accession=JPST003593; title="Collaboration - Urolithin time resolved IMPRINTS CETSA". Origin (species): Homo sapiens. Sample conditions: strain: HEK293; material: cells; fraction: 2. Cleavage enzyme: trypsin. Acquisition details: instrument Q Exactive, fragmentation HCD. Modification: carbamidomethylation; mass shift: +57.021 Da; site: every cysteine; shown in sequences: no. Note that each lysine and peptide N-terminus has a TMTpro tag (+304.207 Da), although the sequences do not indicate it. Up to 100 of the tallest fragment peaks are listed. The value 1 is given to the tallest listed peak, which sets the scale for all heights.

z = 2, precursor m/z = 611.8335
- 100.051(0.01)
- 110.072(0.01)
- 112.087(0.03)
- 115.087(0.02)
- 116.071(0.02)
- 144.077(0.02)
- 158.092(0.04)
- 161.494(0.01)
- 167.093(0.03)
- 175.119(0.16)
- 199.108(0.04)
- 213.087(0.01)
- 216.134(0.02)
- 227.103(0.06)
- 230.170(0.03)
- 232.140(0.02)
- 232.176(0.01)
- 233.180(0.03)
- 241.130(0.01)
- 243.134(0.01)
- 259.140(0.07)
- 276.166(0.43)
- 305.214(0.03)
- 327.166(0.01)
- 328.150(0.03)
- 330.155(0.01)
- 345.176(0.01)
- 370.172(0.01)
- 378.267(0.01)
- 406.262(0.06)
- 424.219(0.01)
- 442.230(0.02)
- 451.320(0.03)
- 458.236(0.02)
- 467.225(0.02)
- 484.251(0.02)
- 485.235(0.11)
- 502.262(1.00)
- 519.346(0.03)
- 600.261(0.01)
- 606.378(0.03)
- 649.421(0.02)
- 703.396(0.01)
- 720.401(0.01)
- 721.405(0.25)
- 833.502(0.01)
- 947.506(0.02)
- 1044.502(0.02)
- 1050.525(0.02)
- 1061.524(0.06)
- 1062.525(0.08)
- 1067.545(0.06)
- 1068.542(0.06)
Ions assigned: 175.12 [y1 +R], 276.17 [y2 +T], 502.26 [y4 +PE], 406.26 [b1 +T], 519.35 [b2 +L], 606.38 [b3 +S], 721.41 [b4 +D], 947.51 [b6 +PE], 158.09 [y1-17], 259.14 [y2-17], 484.25 [y4-18], 485.24 [y4-17], 600.26 [y5-17], 703.40 [b4-18], 378.27 [a1], 199.11 [int. PE-28], 213.09 [int. DP], 227.10 [int. PE], 328.15 [int. PET], 112.09 [Imm-R-17], 305.21 [tag ion]
ID: TLSDPETR
Confidence in the match: high, 99%
PTMs: only the fixed ones
Molecular formula: C45[13C]7H88N12[15N]2O19
Precursor error: -0.1 ppm
Share of listed intensity explained: 77%
Bonds covered: 6 of 7
Protein: WD repeat-containing protein 1 (WDR1, O75083)